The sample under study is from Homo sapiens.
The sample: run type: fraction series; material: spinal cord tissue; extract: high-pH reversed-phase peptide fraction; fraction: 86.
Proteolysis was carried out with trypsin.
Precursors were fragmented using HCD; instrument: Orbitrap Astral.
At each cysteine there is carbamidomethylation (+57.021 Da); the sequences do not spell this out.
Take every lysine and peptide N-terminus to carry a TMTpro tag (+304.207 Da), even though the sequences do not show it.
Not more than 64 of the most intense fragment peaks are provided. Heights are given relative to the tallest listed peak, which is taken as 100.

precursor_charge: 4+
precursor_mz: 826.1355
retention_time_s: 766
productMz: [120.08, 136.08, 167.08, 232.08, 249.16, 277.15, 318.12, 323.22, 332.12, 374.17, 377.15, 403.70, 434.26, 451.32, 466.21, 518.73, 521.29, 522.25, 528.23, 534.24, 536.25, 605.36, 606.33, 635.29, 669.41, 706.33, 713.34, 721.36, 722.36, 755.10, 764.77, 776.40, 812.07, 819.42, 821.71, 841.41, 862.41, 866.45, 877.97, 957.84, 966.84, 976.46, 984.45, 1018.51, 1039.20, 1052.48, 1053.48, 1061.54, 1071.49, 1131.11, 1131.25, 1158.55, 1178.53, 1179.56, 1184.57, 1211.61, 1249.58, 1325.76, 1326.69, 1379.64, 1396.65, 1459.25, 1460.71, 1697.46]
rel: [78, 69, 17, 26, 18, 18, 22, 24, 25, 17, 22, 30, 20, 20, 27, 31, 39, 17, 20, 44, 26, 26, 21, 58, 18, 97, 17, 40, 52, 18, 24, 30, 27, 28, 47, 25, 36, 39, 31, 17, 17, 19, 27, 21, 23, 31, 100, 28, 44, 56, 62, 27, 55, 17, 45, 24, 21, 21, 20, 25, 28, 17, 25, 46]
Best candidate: ESSNFDSIYICPSTFACAQLATGAACR
ID confidence: confident, 99%
Competing matches: none
PTMs: only the fixed ones
Formula: C134[13C]7H218N36[15N]2O47S3
Precursor error: -1.4 ppm
Bond coverage: 16 of 26
Protein match: Protein deacetylase HDAC6 (HDAC6, Q9UBN7)
Position in protein: 562-588
Measured neutral mass: 3300.513 Da
Order not shown by the fragments: S3-N4, F5-D6, Y9-I10, P12-T14, A18-Q19, G23-R27
Peaks accounted for:
* 120.08 = immonium F
* 136.08 = immonium Y
* 232.08 = AC internal
* 249.16 = IY-CO internal
* 277.15 = IY internal
* 318.12 = y2-NH3
* 377.15 = NFD internal
* 434.26 = b1
* 521.29 = b2
* 534.24 = y5
* 635.29 = y6
* 706.33 = y7
* 722.36 = b4
* 819.42 = y8
* 841.41 = y16++
* 984.45 = b6
* 1018.51 = y10
* 1053.48 = b7-H2O
* 1071.49 = b7
* 1178.53 = y11
* 1184.57 = b8
* 1249.58 = y12
* 1379.64 = y13-NH3
* 1396.65 = y13
* 1460.71 = b10